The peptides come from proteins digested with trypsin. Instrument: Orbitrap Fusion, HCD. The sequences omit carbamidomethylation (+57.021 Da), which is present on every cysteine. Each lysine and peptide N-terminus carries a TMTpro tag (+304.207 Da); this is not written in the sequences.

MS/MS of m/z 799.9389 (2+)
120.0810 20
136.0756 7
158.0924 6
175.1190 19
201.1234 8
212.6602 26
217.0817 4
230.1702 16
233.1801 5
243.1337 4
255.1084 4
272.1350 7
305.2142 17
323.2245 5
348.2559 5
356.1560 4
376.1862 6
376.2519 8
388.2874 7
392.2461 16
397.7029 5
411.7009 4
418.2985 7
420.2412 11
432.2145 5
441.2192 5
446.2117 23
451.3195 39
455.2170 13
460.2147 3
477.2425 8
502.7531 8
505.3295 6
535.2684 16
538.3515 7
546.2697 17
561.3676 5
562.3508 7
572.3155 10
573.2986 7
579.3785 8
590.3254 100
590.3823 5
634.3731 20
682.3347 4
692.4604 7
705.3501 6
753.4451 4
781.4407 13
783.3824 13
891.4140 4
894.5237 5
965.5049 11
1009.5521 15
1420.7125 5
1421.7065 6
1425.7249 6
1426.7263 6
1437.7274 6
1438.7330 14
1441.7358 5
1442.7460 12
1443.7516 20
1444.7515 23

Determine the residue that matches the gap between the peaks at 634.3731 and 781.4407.
The match is phenylalanine (F): gap 147.0676, residue mass 147.0684.

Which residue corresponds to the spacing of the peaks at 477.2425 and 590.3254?
Difference 113.0829, in line with leucine or isoleucine (L/I) (residue mass 113.0841).

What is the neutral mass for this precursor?
1597.863 Da. Working: subtract the proton mass 1.00728 from the m/z, then multiply by 2.

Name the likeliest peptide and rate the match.
SLEFLDLSTNR, near certain

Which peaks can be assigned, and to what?
120.0810 -> imm. F, 158.0924 -> y1-17, 175.1190 -> y1, 272.1350 -> y2-17, 305.2142 -> whole tag, 376.1862 -> FLD internal, 392.2461 -> b1, 460.2147 -> y4-17, 477.2425 -> y4, 505.3295 -> b2, 572.3155 -> y5-18, 573.2986 -> y5-17, 590.3254 -> y5, 634.3731 -> b3, 705.3501 -> y6, 753.4451 -> a4, 781.4407 -> b4, 894.5237 -> b5, 965.5049 -> y8, 1009.5521 -> b6

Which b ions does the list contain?
b1, b2, b3, b4, b5 and b6.

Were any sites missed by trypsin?
None were missed.

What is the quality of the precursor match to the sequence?
The calculated value is m/z 799.9391, and the resulting error is -0.2 ppm.

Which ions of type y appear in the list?
y1, y4, y5, y6 and y8.